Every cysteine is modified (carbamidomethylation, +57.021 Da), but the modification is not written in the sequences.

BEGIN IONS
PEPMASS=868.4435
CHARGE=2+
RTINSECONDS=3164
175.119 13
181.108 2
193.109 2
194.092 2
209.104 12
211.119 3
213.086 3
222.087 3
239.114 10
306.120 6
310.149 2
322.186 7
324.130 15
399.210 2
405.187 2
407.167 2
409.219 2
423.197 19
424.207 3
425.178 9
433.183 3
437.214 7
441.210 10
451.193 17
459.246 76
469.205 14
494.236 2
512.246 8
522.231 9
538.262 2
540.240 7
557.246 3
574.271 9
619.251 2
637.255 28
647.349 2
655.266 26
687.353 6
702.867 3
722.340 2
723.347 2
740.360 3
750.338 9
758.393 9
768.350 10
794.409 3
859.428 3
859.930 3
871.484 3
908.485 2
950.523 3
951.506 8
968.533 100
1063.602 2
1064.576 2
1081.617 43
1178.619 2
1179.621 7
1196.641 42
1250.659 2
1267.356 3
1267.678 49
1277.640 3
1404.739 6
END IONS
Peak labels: 175.119 y1; 181.108 int HA-CO; 209.104 int HA; 211.119 int TH-CO; 213.086 b2-H2O; 239.114 int TH; 310.149 int THA; 322.186 y2; 324.130 int HAD; 424.207 b8-H2O^2; 425.178 int THAD; 437.214 int HADL; 441.210 a4; 451.193 b4-H2O; 459.246 y3; 469.205 b4; 512.246 a5; 522.231 b5-H2O; 540.240 b5; 557.246 y4-NH3; 574.271 y4; 637.255 b6-H2O; 647.349 int PLAIDH; 655.266 b6; 687.353 y5; 702.867 y12^2; 740.360 a7; 750.338 b7-H2O; 758.393 y6; 768.350 b7; 859.428 p-H2O^2; 859.930 p-NH3^2; 871.484 y7; 950.523 y8-H2O; 951.506 y8-NH3; 968.533 y8; 1063.602 y9-H2O; 1064.576 y9-NH3; 1081.617 y9; 1178.619 y10-H2O; 1179.621 y10-NH3; 1196.641 y10; 1250.659 y11-NH3; 1267.678 y11; 1277.640 b12; 1404.739 y12
Proposed peptide: ETTHADLPLAIDHFR
Probability: 0.99
Next best: n/a
Chemical formula: C77H118N22O24; Calculated monoisotopic mass: 1734.8689 Da; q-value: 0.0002; Precursor neutral mass: 1734.872 Da; Stretches of unproven order: E1-T3

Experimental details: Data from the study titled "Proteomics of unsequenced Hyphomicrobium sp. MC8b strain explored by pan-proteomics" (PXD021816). The sample under study is from Hyphomicrobium sp. MC8b. The sample: strain: MC8b; material: cells; medium: mineral minimal medium; time: exponential phase; genome: PRJEB40967. Protein digestion was performed with trypsin. Mass spectrometer: Q Exactive HF.